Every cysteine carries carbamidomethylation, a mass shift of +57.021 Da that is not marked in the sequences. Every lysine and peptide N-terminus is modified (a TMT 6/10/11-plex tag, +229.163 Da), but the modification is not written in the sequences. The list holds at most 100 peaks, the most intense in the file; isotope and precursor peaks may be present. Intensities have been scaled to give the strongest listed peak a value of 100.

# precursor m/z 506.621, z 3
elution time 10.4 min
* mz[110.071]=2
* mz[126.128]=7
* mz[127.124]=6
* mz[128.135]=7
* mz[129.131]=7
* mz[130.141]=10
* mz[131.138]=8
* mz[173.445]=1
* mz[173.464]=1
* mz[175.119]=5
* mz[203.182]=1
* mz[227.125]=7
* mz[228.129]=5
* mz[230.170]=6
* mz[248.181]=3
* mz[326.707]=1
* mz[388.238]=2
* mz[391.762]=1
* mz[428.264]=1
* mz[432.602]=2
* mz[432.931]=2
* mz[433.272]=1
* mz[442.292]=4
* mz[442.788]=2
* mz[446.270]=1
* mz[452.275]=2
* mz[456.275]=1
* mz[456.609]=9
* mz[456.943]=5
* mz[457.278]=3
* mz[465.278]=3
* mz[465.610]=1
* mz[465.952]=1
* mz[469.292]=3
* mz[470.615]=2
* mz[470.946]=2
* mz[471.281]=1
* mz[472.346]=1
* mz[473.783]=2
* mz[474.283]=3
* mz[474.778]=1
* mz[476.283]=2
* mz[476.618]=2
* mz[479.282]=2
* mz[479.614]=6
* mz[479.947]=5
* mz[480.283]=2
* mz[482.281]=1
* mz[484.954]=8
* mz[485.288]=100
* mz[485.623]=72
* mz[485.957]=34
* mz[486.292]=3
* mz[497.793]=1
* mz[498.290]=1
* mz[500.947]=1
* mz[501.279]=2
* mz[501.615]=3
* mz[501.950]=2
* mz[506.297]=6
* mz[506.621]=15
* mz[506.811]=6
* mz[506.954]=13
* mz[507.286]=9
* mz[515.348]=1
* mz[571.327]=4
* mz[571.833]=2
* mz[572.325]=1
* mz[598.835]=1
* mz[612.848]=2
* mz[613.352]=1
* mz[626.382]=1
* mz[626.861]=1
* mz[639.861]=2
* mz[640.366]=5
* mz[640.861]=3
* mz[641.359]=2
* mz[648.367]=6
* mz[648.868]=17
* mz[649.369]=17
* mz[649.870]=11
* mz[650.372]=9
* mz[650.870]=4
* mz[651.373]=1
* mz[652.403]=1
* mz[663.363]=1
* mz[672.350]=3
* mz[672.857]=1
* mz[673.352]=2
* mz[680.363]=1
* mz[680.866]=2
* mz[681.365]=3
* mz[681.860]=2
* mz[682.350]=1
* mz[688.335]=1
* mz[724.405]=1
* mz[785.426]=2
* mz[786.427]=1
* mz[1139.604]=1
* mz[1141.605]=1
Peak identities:
* 175.119 = y1
* 391.762 = y4^2
* 442.292 = y5^2
* 571.327 = y7^2
* 515.348 = y2-NH3
* 652.403 = y3-NH3
* 326.707 = y3-NH3^2
* 785.426 = b5-CH4SO
* 663.363 = b7-H2O^2
* 485.288 = parent-CH4SO^3
* 500.947 = parent-NH3^3
* 506.621 = parent^3
* 110.071 = imm(H)
* 230.170 = cleaved tag
* 126.128 = reporter
* 127.124 = reporter
* 128.135 = reporter
* 129.131 = reporter
* 130.141 = reporter
* 131.138 = reporter
* 485.623 = parent-CH4SO^3+i
* 485.957 = parent-CH4SO^3+2i
* 486.292 = parent-CH4SO^3+3i
* 501.279 = parent-NH3^3+i
* 501.615 = parent-NH3^3+2i
* 501.950 = parent-NH3^3+3i
* 506.954 = parent^3+i
* 507.286 = parent^3+2i
* 571.833 = y7^2+i
* 786.427 = b5-CH4SO+i
Candidates, best first:
1) M(ox)EETLHKR, probability 0.90
Mods: oxidation on M1
Molecular formula: C59[13C]8H114N16[15N]2O19S
Matched intensity: 60%
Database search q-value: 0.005
Protein: Chaperone protein ClpC1, chloroplastic (CLPC1, Q9FI56)
Taxon: Arabidopsis thaliana

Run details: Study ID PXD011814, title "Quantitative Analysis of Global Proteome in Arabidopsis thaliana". The specimen is from Arabidopsis thaliana. Experimental condition: material: seedling. Cleaved with trypsin. Data were collected with HCD fragmentation on Q Exactive.